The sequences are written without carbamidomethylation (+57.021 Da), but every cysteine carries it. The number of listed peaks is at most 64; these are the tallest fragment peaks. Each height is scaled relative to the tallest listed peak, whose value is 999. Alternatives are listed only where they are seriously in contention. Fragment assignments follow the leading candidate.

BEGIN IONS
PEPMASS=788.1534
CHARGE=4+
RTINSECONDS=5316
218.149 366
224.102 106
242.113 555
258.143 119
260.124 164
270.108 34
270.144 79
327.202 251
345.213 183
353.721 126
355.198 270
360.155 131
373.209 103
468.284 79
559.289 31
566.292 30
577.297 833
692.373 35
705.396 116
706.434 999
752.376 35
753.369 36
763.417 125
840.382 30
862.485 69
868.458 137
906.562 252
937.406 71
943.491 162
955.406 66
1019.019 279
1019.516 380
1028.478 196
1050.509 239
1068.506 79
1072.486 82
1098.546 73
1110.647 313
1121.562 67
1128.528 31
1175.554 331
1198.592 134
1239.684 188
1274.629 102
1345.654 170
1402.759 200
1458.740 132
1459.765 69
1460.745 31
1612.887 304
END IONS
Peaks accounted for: 218.149 = y2 | 224.102 = PSG-H2O internal | 242.113 = PSG internal | 258.143 = SGL internal | 270.144 = b3-H2O | 355.198 = PSGL internal | 360.155 = PFD internal | 468.284 = PSGLL internal | 559.289 = y5-H2O | 577.297 = y5 | 705.396 = y6 | 753.369 = b16++ | 868.458 = y7 | 1019.019 = y18++ | 1019.516 = y18++ isotope | 1028.478 = y8 | 1175.554 = y9 | 1274.629 = y10 | 1345.654 = y11 | 1458.740 = y12
First choice: LSSPSGLLAESAPASHSVLAVFCYKPFDAK, probability 90%
Mods: only the fixed ones
Elemental formula: C143H221N35O43S
Calculated monoisotopic mass: 3148.5903 Da
Error: -1.8 ppm
Explained intensity: 49%
Bond coverage: 11 of 29
Precursor neutral mass: 3148.584 Da

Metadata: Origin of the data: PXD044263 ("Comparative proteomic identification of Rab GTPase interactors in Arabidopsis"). The sample under study is from Arabidopsis thaliana. Recorded for this sample: strain: Col-0; material: roots; treatment: naphthyl acetic acid; dose: 5 µM; time: 3 days after treatment (17 days growth); medium: 0.3x Murashige and Skoog, 1% sucrose, liquid; extract: anti-GFP co-immunoprecipitation of crosslinked microsomes. Proteins were cut into peptides with trypsin. Acquisition instrument: Q Exactive.